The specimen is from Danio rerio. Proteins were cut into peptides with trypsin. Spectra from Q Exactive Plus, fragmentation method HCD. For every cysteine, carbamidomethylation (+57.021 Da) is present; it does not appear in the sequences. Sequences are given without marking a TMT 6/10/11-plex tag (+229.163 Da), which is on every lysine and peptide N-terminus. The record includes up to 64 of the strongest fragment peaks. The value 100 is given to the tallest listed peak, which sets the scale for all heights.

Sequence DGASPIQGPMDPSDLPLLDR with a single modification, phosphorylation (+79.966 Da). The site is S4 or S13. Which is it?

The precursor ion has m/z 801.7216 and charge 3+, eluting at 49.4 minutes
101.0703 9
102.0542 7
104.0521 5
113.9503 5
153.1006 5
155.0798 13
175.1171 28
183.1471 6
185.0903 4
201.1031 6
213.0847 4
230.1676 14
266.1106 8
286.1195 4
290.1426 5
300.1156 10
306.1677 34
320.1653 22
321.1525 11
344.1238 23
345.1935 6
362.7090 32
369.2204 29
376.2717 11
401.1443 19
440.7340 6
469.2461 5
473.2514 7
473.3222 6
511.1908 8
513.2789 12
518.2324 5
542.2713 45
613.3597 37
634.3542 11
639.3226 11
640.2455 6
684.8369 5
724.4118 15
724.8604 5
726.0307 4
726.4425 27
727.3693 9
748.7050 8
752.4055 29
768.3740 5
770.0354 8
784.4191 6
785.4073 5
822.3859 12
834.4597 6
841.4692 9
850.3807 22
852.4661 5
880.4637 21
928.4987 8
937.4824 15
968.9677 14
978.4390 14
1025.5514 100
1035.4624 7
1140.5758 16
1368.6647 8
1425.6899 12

The modification is on S4: DGAS[Phospho]PIQGPMDPSDLPLLDR. S4 accounts for b(6) at 850.3807, y(9) at 1025.5514 and y(10) at 1140.5758, which S13 cannot do.

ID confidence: confident
Fragment matches: imm. Q (101.0703) | imm. M (104.0521) | int GP (155.0798) | y(1) (175.1171) | int PS (185.0903) | int DP (213.0847) | tag ion (230.1676) | int GPM (286.1195) | y(2) (290.1426) | int DPS (300.1156) | int PMD (344.1238) | b(1) (345.1935) | int GPMD (401.1443) | b(3) (473.2514) | y(9)²⁺ (513.2789) | b(4)-H3PO4 (542.2713) | y(5) (613.3597) | b(5)-H3PO4 (639.3226) | b(4) (640.2455) | y(12)²⁺ (684.8369) | y(6) (726.4425) | b(6)-H3PO4 (752.4055) | y(14)-H2O²⁺ (768.3740) | a(6) (822.3859) | y(7) (841.4692) | b(6) (850.3807) | b(7)-H3PO4 (880.4637) | y(8) (928.4987) | b(8)-H3PO4 (937.4824) | b(7) (978.4390) | y(9) (1025.5514) | b(8) (1035.4624) | y(10) (1140.5758) | y(12) (1368.6647) | y(13) (1425.6899)